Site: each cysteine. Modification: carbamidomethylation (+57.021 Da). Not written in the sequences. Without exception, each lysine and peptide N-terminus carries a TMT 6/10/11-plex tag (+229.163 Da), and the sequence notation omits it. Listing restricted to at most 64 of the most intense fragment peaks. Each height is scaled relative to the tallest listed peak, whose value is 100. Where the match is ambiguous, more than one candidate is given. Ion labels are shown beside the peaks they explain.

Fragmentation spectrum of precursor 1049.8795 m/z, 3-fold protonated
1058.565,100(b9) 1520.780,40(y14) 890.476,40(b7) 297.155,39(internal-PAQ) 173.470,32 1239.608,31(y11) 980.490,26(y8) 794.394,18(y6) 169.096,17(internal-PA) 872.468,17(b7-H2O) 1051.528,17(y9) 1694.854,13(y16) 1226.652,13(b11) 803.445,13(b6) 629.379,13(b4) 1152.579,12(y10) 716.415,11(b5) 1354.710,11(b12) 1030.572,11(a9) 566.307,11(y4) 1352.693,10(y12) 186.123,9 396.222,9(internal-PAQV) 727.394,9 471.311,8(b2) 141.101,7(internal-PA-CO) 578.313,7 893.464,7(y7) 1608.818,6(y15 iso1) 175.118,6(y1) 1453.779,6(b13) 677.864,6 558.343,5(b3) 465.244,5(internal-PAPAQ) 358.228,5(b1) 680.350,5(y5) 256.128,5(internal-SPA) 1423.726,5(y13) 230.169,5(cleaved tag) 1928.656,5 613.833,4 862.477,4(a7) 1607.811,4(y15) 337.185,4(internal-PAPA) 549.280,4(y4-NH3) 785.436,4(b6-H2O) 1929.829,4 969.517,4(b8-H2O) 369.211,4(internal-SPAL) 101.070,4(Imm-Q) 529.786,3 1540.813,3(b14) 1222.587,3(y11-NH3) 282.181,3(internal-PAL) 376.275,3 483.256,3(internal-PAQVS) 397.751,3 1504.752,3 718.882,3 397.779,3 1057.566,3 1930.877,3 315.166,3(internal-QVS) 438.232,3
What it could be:
* QISASSSPAPAQVSSPALSTASVNNPFFR, high, 99%
Chemical formula: C135[13C]4H220N37[15N]O45; Precursor mass error: -1.0 ppm; Explained intensity: 85%; Taxon: Chaetomium thermophilum; Order taken from the database: P8-A9, P10-A11, P26-F28

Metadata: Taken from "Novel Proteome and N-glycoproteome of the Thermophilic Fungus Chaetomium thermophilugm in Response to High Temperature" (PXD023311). Sample organism: Thermochaetoides thermophila. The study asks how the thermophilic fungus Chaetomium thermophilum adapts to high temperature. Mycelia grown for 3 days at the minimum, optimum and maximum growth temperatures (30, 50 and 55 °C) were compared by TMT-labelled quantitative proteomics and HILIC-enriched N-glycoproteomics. Sample conditions: strain: CGMCC 3.17990; material: mycelium; medium: CCM medium; time: 3 days growth; temperature: 30, 50 and 55 °C mixed in one TMT set; fraction: 11. The sample was digested using trypsin. Fragmentation by HCD; spectra measured on Q Exactive Plus.